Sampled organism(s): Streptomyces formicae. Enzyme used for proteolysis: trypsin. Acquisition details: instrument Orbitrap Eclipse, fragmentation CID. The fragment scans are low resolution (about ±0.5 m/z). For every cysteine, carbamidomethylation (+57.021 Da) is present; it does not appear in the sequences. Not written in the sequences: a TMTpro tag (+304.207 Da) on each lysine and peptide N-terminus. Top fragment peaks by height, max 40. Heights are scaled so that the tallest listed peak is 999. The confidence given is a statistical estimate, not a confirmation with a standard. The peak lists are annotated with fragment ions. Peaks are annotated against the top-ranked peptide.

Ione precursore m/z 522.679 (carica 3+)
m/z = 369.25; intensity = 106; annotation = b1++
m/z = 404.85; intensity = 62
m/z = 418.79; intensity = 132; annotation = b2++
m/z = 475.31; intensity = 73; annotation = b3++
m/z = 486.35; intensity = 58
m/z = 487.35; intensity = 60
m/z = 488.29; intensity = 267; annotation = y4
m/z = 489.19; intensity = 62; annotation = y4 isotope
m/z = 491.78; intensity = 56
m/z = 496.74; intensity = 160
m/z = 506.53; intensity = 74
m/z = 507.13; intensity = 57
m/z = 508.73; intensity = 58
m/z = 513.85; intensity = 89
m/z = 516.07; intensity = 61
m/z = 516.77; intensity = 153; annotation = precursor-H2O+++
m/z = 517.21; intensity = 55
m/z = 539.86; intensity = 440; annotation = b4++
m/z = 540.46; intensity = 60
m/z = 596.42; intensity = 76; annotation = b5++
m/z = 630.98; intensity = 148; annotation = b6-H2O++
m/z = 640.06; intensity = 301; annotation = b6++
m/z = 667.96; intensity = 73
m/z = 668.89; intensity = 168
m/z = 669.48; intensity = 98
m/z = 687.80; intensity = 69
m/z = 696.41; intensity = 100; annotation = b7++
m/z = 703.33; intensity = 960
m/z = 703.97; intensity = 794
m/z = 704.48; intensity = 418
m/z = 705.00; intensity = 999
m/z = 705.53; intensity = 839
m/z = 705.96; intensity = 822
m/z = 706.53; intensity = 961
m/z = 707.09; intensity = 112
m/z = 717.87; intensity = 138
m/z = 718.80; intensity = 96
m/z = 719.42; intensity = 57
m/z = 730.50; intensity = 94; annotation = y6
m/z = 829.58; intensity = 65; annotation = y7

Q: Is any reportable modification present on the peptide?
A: None to report.

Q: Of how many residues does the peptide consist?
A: Number of residues: 8.

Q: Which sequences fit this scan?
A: KVLELSLR
Probability: 99%
Other contenders: nothing close

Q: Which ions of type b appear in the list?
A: b1, b2, b3, b4, b5, b6 and b7.

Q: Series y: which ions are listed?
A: y4, y6 and y7.

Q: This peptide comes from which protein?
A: ATP-dependent Clp protease ATP-binding subunit (J4032_02715, A0ABY3WDC2), residues 86 to 93 (not unique: other genes encoding it, 1).

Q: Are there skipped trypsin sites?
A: 1 missed: after K1.